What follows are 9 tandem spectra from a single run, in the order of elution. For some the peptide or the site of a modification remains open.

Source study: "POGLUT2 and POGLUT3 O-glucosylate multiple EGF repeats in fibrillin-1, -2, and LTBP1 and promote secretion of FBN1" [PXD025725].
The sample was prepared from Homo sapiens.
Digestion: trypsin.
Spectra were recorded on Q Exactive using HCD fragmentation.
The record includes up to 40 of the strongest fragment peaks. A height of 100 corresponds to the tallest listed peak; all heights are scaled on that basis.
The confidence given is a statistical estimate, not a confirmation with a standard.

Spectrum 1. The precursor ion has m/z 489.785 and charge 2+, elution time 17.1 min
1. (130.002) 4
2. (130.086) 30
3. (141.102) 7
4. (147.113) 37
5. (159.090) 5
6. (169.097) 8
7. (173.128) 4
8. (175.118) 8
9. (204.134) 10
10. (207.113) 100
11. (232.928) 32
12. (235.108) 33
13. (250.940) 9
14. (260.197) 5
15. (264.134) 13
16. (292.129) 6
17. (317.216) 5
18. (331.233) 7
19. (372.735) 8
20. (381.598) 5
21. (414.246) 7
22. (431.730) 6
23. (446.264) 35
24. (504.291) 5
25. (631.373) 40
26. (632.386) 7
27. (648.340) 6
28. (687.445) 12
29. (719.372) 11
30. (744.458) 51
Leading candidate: SFIK[+57.0215]DALK
P(correct): 0.70
Other possibilities: none of these, probability 0.30
Interpreted peaks: y1 +K at 147.113 | y2 +L at 260.197 | y3 +A at 331.233 | y4 +D at 446.264 | y5 +K[+57.0215] at 631.373 | y6 +I at 744.458 | y6^2 at 372.735 | b2 +SF at 235.108 | b5 +IK[+57.0215]D at 648.340 | b6 +A at 719.372 | y1-17 at 130.086 | a2 at 207.113

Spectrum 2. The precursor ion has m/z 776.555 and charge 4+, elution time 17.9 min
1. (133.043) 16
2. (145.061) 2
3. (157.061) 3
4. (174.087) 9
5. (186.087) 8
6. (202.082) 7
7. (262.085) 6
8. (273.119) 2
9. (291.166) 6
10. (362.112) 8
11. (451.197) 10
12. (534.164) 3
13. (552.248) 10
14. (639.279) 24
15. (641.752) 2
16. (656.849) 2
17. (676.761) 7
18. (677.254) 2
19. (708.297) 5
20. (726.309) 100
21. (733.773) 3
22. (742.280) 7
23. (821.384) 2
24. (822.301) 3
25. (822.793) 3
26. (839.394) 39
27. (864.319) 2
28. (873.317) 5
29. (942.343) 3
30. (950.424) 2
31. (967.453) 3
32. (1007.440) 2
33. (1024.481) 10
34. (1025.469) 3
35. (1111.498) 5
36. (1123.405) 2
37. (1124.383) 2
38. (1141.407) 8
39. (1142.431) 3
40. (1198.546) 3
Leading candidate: NSC[+57.0215]GDGFC[+57.0215]SRPNMC[+57.0215]TC[+57.0215]SSGQISSTC[+57.0215]GSK isolated at M+1
P(correct): 0.98
Interpreted peaks: y3 +GSK at 291.166 | y4 +C[+57.0215] at 451.197 | y5 +T at 552.248 | y6 +S at 639.279 | y7 +S at 726.309 | y8 +I at 839.394 | y9 +Q at 967.453 | y10 +G at 1024.481 | y11 +S at 1111.498 | y12 +S at 1198.546 | b2 +NS at 202.082 | b3 +C[+57.0215] at 362.112 | b5 +GD at 534.164 | b10 at 1141.407 | b12^2 +PN at 676.761 | b13^2 +M at 742.280 | b14^2 +C[+57.0215] at 822.301 | y7-18 at 708.297 | y8-18 at 821.384 | y9-17 at 950.424 | y10-17 at 1007.440 | b10-18 at 1123.405 | b10-17 at 1124.383 | b13-17^2 at 733.773 | b15-17^2 at 864.319 | a2 at 174.087 | internal SG at 145.061 | internal GQ at 186.087 | internal C[+57.0215]T at 262.085 | internal SGQ at 273.119 | imm(C(cam)) at 133.043

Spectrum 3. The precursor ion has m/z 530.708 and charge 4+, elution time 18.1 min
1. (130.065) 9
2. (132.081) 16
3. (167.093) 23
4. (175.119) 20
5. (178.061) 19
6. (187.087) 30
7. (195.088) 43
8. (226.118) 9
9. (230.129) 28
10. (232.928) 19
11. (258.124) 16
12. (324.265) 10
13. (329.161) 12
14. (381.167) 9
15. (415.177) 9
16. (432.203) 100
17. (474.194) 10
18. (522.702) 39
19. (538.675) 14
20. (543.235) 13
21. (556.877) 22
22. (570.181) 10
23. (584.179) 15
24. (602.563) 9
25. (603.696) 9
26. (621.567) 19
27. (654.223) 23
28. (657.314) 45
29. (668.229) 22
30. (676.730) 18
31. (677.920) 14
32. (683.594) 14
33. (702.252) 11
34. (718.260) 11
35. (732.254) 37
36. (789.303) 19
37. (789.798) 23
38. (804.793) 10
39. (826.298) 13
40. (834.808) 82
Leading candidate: AWGHPC[+57.0215]EMC[+57.0215]PAQPQPC[+57.0215]R, carrying a calcium ion in place of two protons (+37.947 Da) at an undetermined site
P(correct): 0.90
Interpreted peaks: y1 +R at 175.119 | y3 +PC[+57.0215] at 432.203 | y5 +PQ at 657.314 | y5^2 at 329.161 | y13^2 at 834.808 | y14^3 +H at 602.563 | y15^3 +G at 621.567 | y16^3 +W at 683.594 | b2 +AW at 258.124 | b9^2 at 584.179 | b11^2 +PA at 668.229 | b12^2 +Q at 732.254 | y3-17 at 415.177 | y4-17 at 543.235 | y13-17^2 at 826.298 | a2 at 230.129 | internal GH-28 at 167.093 | internal GH at 195.088 | internal QP at 226.118 | internal WGH at 381.167

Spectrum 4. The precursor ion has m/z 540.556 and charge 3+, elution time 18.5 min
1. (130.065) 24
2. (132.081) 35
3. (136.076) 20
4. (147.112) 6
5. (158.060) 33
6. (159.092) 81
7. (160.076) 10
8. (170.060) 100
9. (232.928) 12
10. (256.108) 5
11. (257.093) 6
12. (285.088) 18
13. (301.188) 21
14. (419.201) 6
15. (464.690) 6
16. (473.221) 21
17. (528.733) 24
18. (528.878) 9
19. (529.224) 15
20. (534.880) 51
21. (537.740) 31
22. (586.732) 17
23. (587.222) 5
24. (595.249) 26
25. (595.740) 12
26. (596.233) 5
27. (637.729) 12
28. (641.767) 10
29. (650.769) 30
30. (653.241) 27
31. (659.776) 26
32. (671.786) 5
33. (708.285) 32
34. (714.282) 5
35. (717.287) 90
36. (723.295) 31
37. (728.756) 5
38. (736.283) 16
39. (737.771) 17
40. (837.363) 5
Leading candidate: WDEDEC[+57.0215]IHPVPGK, carrying a calcium ion in place of two protons (+37.947 Da) at an undetermined site
P(correct): 0.90
Interpreted peaks: y1 +K at 147.112 | y3 +PG at 301.188 | y9^2 at 537.740 | y10^2 +D at 595.249 | y11^2 +E at 659.776 | y12^2 +D at 717.287 | y9-18^2 at 528.733 | y9-17^2 at 529.224 | y10-17^2 at 586.732 | y11-18^2 at 650.769 | y12-18^2 at 708.285 | prec-17^3 at 534.880 | imm(W) at 159.092

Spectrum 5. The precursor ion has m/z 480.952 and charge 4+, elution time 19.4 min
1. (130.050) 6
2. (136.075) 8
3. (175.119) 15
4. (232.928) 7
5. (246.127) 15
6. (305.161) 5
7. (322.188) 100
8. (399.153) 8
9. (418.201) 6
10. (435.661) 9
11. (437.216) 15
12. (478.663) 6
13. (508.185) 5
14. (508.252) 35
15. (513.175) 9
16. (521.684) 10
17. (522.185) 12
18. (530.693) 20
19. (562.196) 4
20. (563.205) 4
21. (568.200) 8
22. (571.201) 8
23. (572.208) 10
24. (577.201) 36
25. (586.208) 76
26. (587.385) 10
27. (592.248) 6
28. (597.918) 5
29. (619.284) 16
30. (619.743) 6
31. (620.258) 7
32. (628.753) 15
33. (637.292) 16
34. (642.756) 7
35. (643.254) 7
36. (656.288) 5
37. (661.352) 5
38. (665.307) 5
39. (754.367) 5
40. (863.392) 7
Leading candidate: S[+79.9663]GDHLHNDSQIEADFR
P(correct): 0.60
Other possibilities: SGDHLHNDS[+79.9663]QIEADFR, probability 0.30
The doubt is over which residue is modified.
Interpreted peaks under the best match: y1 +R at 175.119 | y2 +F at 322.188 | y3 +D at 437.216 | y4 +A at 508.252 | y5 +E at 637.292 | b8^2 at 478.663 | b9^2 +S at 522.185 | b10^2 +Q at 586.208 | b11^2 +I at 642.756 | y2-17 at 305.161 | y5-18 at 619.284 | y5-17 at 620.258 | b9-18^2 at 513.175 | b10-18^2 at 577.201 | b11^2 isotope at 643.254

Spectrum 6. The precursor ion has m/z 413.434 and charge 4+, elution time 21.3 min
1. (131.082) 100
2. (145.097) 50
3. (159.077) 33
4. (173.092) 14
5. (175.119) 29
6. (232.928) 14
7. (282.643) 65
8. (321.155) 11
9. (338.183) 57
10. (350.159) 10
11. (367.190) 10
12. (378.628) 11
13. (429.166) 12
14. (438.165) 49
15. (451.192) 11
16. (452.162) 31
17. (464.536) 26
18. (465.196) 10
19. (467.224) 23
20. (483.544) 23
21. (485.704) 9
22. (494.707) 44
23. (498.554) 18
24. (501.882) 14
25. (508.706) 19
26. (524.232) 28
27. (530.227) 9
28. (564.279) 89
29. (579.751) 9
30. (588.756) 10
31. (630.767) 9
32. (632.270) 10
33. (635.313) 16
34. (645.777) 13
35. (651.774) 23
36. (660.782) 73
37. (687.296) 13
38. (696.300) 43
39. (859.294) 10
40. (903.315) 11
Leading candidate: SATAGSEGGFLAPEYR plus a calcium ion in place of two protons (+37.947 Da), site not determined
P(correct): 0.90
Interpreted peaks: y1 +R at 175.119 | y2 +Y at 338.183 | y3 +E at 467.224 | y4 +P at 564.279 | y4^2 at 282.643 | y5 +A at 635.313 | y10^2 at 588.756 | y11^2 +S at 632.270 | y12^2 +G at 660.782 | y13^2 +A at 696.300 | b2 +SA at 159.077 | b10 at 903.315 | y2-17 at 321.155 | y10-18^2 at 579.751 | y12-18^2 at 651.774 | y13-18^2 at 687.296 | a2 at 131.082 | internal AT-28 at 145.097 | internal AT at 173.092

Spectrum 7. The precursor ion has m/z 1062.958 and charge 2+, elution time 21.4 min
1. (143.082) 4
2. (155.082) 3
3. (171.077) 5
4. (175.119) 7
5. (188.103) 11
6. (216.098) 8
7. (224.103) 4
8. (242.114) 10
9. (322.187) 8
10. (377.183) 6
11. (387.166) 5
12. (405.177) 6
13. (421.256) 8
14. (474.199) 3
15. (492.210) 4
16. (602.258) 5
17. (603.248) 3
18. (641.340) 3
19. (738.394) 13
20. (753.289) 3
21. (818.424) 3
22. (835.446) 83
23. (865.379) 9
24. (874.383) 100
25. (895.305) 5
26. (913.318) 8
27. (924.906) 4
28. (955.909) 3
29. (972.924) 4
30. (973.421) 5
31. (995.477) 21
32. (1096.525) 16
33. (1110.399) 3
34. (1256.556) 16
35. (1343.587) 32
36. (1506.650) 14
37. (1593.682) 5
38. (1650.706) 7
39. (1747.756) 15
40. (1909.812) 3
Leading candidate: GLKMEEEGTEDNGLEDDSR isolated at M+1
P(correct): 0.55
Other possibilities: none of these, probability 0.45
Interpreted peaks: y1 +R at 175.119 | y3 +DS at 377.183 | y4 +D at 492.210 | b16 at 1747.756 | b16^2 at 874.383 | y4-18 at 474.199 | y5-18 at 603.248 | b16-18^2 at 865.379

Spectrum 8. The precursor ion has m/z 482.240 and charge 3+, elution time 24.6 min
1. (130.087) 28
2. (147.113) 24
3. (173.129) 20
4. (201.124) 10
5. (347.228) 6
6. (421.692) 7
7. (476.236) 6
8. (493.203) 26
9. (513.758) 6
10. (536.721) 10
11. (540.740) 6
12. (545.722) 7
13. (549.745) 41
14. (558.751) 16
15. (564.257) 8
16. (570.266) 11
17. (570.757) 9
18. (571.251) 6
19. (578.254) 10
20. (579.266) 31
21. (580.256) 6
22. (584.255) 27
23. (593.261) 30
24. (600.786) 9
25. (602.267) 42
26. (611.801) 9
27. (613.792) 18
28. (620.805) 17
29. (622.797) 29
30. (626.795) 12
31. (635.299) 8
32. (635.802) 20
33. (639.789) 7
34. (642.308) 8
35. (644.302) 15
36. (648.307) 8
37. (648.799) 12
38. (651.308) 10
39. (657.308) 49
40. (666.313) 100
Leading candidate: no reliable match

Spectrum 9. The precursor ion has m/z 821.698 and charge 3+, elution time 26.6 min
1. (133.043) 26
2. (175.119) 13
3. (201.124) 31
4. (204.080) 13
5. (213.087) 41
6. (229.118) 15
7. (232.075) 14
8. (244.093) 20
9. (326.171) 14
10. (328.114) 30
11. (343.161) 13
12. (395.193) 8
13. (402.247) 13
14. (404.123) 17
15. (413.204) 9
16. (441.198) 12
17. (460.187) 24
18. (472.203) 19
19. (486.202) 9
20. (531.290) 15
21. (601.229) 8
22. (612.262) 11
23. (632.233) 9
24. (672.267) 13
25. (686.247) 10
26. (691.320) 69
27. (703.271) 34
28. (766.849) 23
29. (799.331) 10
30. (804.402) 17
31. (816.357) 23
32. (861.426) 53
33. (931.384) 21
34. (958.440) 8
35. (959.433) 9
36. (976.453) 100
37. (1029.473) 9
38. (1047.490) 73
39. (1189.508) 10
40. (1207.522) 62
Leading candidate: DINEC[+57.0215]ALDPDIC[+57.0215]AN[+0.9840]GIC[+57.0215]ENLR
P(correct): 0.99
Interpreted peaks: y1 +R at 175.119 | y3 +NL at 402.247 | y4 +E at 531.290 | y5 +C[+57.0215] at 691.320 | y6 +I at 804.402 | y7 +G at 861.426 | y8 +N[+0.9840] at 976.453 | y9 +A at 1047.490 | y10 +C[+57.0215] at 1207.522 | y13^2 +PDI at 766.849 | b2 +DI at 229.118 | b3 +N at 343.161 | b4 +E at 472.203 | b5 +C[+57.0215] at 632.233 | b6 +A at 703.271 | b7 +L at 816.357 | b8 +D at 931.384 | y8-18 at 958.440 | y8-17 at 959.433 | y9-18 at 1029.473 | y10-18 at 1189.508 | b6-17 at 686.247 | b7-17 at 799.331 | a2 at 201.124 | internal C[+57.0215]A-28 at 204.080 | internal DP at 213.087 | internal C[+57.0215]A at 232.075 | internal NE at 244.093 | internal LDP at 326.171 | internal DPD at 328.114 | internal NEC[+57.0215] at 404.123 | internal LDPD at 441.198 | internal C[+57.0215]ALD at 460.187 | internal PDIC[+57.0215] at 486.202 | internal PDIC[+57.0215]AN[+0.9840] at 672.267 | imm(C(cam)) at 133.043